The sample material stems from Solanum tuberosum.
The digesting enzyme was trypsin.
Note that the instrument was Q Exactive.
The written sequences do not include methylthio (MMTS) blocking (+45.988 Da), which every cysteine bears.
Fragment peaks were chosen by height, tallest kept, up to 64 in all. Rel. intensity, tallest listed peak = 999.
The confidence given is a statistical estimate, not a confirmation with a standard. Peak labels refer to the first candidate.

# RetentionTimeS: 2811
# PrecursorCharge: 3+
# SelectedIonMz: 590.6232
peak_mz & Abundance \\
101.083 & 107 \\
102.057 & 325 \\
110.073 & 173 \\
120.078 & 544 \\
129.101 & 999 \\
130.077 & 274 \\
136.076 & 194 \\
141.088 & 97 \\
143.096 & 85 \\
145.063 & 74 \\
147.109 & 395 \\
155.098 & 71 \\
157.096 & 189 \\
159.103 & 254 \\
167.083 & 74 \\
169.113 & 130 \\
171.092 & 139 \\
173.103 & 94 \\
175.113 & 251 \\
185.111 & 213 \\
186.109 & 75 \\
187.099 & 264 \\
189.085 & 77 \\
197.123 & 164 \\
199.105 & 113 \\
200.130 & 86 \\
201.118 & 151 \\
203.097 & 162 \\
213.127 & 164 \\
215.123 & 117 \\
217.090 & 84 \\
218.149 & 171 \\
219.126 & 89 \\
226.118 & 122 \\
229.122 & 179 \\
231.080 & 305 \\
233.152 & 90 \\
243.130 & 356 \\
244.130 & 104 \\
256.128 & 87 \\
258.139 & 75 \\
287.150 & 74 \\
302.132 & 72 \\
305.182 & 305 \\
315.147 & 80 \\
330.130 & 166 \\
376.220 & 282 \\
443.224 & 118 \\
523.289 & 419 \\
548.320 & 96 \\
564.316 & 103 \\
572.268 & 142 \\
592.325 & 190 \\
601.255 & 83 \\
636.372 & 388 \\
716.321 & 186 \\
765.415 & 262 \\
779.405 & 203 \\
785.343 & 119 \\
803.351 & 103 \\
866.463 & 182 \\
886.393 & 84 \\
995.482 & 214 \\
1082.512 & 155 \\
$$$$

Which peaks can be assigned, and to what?
102.06 E immonium; 120.08 b3-H2O(2+); 129.10 y1-H2O; 218.15 y2; 305.18 y3; 376.22 y4; 443.22 b5; 523.29 y5; 572.27 b6; 636.37 y6; 716.32 b8; 765.42 y7; 785.34 b9-H2O; 803.35 b9; 866.46 y8; 886.39 b10-H2O

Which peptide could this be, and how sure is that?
{"KAGGEESGSTTELFASAK": "99%"}

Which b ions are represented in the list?
b5, b6, b8 and b9.

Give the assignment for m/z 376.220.
m/z: 376.220 | Ion: y4 | Description: the last 4 residues (ASAK), charge 1+

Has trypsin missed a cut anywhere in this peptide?
Missed cleavage count: 1; located after K1.

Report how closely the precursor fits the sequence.
The expected m/z is 590.6233, making the error -0.1 ppm.